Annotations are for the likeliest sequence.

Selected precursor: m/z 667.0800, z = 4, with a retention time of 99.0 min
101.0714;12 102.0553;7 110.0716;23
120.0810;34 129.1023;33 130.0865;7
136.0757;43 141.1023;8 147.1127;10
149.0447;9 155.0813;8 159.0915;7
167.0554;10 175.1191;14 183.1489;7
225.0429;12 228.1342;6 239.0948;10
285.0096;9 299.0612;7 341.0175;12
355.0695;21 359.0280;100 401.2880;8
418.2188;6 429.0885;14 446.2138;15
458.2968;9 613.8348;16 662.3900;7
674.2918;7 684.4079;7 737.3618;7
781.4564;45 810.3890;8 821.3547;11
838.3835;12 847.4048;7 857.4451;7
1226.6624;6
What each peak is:
y1	175.1191
y3	401.2880
y6	684.4079
y7	781.4564
y12	1226.6624
y12^2	613.8348
b7	838.3835
b6-NH3	674.2918
b7-NH3	821.3547
a1	101.0714
a7	810.3890
int IGG	228.1342
int PGPGH	446.2138
imm E	102.0553
imm H	110.0716
imm F	120.0810
imm Y	136.0757
Suggested sequence: QADRYGFIGGSSAEPGPGHPPADLIR
P(correct): 0.60
Precursor neutral mass: 2664.291 Da

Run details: Sample origin: Homo sapiens. The sample: material: peripheral blood mononuclear cells; treatment: untreated control; extract: cytoplasmic proteins; method: LC-MS/MS, Q Exactive. Proteolysis was carried out with trypsin. Fragmented using HCD.